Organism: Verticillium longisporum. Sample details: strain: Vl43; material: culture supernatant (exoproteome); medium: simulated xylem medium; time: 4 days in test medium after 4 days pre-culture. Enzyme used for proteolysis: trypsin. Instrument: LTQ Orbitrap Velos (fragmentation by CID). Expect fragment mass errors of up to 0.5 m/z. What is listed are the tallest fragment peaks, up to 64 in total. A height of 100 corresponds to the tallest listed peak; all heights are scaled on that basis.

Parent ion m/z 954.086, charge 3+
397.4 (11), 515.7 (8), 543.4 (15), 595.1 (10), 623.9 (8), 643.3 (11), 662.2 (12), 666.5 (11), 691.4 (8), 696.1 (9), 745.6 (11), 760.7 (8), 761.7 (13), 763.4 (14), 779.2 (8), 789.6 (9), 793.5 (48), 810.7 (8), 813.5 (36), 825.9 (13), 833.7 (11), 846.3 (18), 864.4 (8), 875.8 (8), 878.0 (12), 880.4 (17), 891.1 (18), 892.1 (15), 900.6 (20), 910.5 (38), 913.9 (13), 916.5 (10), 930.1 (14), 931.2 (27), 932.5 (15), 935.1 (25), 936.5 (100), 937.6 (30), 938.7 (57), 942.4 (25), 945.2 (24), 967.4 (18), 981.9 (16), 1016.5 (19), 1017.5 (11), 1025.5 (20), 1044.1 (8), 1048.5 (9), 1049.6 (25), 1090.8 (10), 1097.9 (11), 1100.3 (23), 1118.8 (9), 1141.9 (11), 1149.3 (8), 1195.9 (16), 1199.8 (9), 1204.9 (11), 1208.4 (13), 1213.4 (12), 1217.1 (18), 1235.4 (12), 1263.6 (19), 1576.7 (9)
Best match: AIGWSFTTQNEGPEM(ox)DISSPDFVC(cam)R
Certainty: fairly confident, 95%
Other candidates: -
PTMs: oxidation on M15 and carbamidomethylation on C24 | Molecular formula: C123H182N32O43S2 | Intensity explained: 36% | Bonds covered: 13 of 24 | Cleavage: one end was not made by the enzyme | Order taken from the database: A1-W4, S5-F6, G12-M15, P20-V23, C24-R25
Fragment assignments: 397.4 is y6^2, 763.4 is b7, 793.5 is y6, 813.5 is y14^2, 833.7 is b15^2, 864.4 is b8, 878.0 is y15^2, 880.4 is y7, 891.1 is b16^2, 935.1 is y16^2, 938.7 is b17-H2O^2, 967.4 is y8, 1025.5 is b19-H2O^2, 1049.6 is y18^2, 1100.3 is y19^2, 1217.1 is y21^2, 1235.4 is b11, 1263.6 is b23^2